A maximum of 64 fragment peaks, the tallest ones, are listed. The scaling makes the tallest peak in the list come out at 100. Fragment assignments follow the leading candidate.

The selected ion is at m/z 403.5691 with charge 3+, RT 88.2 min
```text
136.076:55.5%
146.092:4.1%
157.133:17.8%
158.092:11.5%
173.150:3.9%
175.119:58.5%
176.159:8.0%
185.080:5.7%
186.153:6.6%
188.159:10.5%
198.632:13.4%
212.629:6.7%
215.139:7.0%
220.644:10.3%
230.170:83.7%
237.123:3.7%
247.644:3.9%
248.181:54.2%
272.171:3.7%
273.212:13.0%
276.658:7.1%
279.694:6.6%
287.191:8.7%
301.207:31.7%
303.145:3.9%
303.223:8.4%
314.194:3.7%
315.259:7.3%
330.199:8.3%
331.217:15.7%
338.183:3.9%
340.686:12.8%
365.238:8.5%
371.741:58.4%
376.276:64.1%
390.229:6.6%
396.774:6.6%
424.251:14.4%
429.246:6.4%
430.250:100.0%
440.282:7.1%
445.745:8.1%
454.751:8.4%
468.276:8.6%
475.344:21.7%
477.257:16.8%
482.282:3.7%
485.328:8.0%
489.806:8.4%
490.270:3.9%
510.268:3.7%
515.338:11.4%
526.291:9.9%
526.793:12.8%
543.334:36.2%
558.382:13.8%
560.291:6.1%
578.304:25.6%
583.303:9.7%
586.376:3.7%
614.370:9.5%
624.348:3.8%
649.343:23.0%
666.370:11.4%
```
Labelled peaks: 136.076 [Y immonium] | 158.092 [y1-17] | 175.119 [y1] | 230.170 [cleaved tag] | 247.644 [y3(2+)] | 273.212 [a1] | 301.207 [b1] | 314.194 [y2-17] | 331.217 [y2] | 390.229 [y6(2+)] | 430.250 [b2] | 445.745 [y7-18(2+)] | 454.751 [y7(2+)] | 477.257 [y3-17] | 515.338 [a3] | 543.334 [b3] | 578.304 [y4-17] | 586.376 [a4] | 614.370 [b4] | 649.343 [y5-17] | 666.370 [y5]
Best candidate: (tmt)-AEIATYRR
Chance of being right: 99%
Mods: a TMT 6/10/11-plex tag on the N-terminus; Theoretical neutral mass: 1207.6876 Da; Explained intensity: 52%; Backbone bonds with an ion: 7 of 7; Neutral mass: 1207.685 Da; Termini: one end was not made by the enzyme; Stretches of unproven order: none

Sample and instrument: Sample organism: Homo sapiens. Sample conditions: material: lung tissue; clinical group: never-smoker lung adenocarcinoma without EGFR or ALK alteration; extract: tryptic peptides, high-pH reversed-phase fraction, global proteome; fraction: 13. The sample was digested using trypsin. The fragmentation method was HCD, and the measurements were made on Q Exactive.